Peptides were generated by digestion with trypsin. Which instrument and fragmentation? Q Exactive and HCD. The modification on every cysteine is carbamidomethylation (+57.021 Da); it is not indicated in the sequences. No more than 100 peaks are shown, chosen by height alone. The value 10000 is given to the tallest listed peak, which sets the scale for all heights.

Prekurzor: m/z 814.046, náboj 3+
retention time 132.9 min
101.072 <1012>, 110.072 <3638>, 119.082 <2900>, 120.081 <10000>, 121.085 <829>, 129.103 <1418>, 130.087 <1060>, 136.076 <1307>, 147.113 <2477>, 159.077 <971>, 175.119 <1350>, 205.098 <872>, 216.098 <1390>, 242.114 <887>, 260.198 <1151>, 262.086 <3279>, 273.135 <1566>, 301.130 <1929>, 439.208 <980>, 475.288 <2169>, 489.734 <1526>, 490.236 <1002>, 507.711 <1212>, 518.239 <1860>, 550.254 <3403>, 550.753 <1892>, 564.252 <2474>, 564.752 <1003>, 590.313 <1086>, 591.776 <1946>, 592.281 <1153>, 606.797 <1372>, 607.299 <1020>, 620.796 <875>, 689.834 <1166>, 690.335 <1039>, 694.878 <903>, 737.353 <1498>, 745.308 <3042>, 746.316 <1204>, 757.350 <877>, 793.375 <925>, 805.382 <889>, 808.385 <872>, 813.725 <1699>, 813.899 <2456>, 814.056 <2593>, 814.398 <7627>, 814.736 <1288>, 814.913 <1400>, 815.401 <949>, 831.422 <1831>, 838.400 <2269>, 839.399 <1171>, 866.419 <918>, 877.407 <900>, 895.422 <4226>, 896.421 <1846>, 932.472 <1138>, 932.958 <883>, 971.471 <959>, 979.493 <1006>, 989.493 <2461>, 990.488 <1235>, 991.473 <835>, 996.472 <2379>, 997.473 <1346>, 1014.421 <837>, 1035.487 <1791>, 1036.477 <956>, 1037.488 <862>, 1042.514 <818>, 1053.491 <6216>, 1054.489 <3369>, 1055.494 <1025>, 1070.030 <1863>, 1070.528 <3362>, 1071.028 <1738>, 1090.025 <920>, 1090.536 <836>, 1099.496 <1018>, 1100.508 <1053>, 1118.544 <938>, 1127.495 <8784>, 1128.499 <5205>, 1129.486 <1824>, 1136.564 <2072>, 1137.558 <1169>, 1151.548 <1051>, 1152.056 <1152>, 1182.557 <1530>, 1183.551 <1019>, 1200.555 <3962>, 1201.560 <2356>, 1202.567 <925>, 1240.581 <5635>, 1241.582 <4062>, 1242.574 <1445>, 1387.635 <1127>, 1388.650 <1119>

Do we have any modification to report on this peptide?
Yes. Mods: oxidation on M17.

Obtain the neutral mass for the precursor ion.
Multiplying (m/z − 1.00728) by 3 gives a neutral mass of 2439.116 Da.

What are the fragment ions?
101.072 -> immonium Q | 110.072 -> immonium H | 120.081 -> immonium F | 121.085 -> immonium F iso1 | 129.103 -> y1-H2O | 130.087 -> y1-NH3 | 147.113 -> y1 | 159.077 -> int(GT) | 205.098 -> int(FG) | 216.098 -> int(SQ) | 260.198 -> y2 | 262.086 -> b2 | 439.208 -> y8-H2O²⁺ | 475.288 -> y4 | 489.734 -> y9-H2O²⁺ | 490.236 -> y9-H2O²⁺ iso1 | 507.711 -> b9²⁺ | 518.239 -> y10-H2O²⁺ | 564.252 -> b10²⁺ | 564.752 -> b10²⁺ iso1 | 590.313 -> y5 | 591.776 -> y11-H2O²⁺ | 592.281 -> y11-H2O²⁺ iso1 | 620.796 -> b11²⁺ | 737.353 -> y6 | 745.308 -> b6 | 746.316 -> b6 iso1 | 808.385 -> precursor-NH3³⁺ | 831.422 -> y8-CH4SO | 838.400 -> y7 | 839.399 -> y7 iso1 | 877.407 -> y8-H2O | 895.422 -> y8 | 896.421 -> y8 iso1 | 932.472 -> y9-CH4SO | 989.493 -> y10-CH4SO | 990.488 -> y10-CH4SO iso1 | 996.472 -> y9 | 997.473 -> y9 iso1 | 1014.421 -> b9 | 1035.487 -> y10-H2O | 1036.477 -> y10-NH3 | 1037.488 -> y10-NH3 iso1 | 1053.491 -> y10 | 1054.489 -> y10 iso1 | 1055.494 -> y10 iso2 | 1090.025 -> y20²⁺ | 1090.536 -> y20²⁺ iso1 | 1099.496 -> a10 | 1100.508 -> a10 iso1 | 1127.495 -> b10 | 1128.499 -> b10 iso1 | 1136.564 -> y11-CH4SO | 1137.558 -> y11-CH4SO iso1 | 1182.557 -> y11-H2O | 1183.551 -> y11-H2O iso1 | 1200.555 -> y11 | 1201.560 -> y11 iso1 | 1202.567 -> y11 iso2 | 1240.581 -> b11 | 1241.582 -> b11 iso1 | 1387.635 -> b12 | 1388.650 -> b12 iso1

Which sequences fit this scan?
TCAQFHPDGLIFGTGTM(+15.99)DSQIK
Reliability: 99%
Alternatives: none in contention

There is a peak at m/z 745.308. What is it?
The ion at m/z 745.308 is b6, corresponding to the first 6 residues (TCAQFH), charge 1+.